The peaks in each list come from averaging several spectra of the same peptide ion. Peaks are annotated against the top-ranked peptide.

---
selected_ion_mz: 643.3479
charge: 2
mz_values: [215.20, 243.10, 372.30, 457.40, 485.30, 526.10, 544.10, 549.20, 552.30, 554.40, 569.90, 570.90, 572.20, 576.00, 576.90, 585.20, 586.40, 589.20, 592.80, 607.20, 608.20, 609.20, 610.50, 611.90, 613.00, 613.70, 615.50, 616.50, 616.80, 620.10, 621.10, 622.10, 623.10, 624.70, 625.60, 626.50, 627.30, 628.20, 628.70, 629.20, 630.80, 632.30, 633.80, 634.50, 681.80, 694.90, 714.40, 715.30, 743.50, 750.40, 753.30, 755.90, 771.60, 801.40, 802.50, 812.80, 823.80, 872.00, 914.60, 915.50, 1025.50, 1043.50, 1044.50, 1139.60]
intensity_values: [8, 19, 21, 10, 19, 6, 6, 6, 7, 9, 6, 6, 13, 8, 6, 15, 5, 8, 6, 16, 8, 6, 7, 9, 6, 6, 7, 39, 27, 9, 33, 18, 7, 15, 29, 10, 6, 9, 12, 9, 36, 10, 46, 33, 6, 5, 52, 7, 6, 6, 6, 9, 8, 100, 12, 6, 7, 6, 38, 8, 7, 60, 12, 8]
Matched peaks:
m/z 714.40: y6+
m/z 801.40: y7+ +S
m/z 914.60: y8+ +I
m/z 1043.50: y9+ +E
m/z 243.10: b2+ +IE
m/z 372.30: b3+ +E
m/z 485.30: b4+ +I
m/z 572.20: b5+ +S
m/z 1139.60: b10+
m/z 1025.50: y9-H2O+
m/z 554.40: b5-H2O+
m/z 215.20: a2+
m/z 634.50: parent-H2O++
m/z 715.30: y6+ iso1
m/z 802.50: y7+ iso1
m/z 915.50: y8+ iso1
m/z 1044.50: y9+ iso1
Putative peptide: IEEISPEDILK [firm, 99%]
Elemental formula: C57H96N12O21
Monoisotopic mass: 1284.6813 Da
Cleavages seen: 5 of 10
From protein: Uncharacterized helicase C17H9.02 (SPAC17H9.02, O13799)
Location: 560-570
Residues the ladder does not order: I1-E2, P6-L10

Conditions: The sample under study is from Schizosaccharomyces pombe. For these spectra the fragmentation method was CID. Fragment tolerance: 0.5 m/z.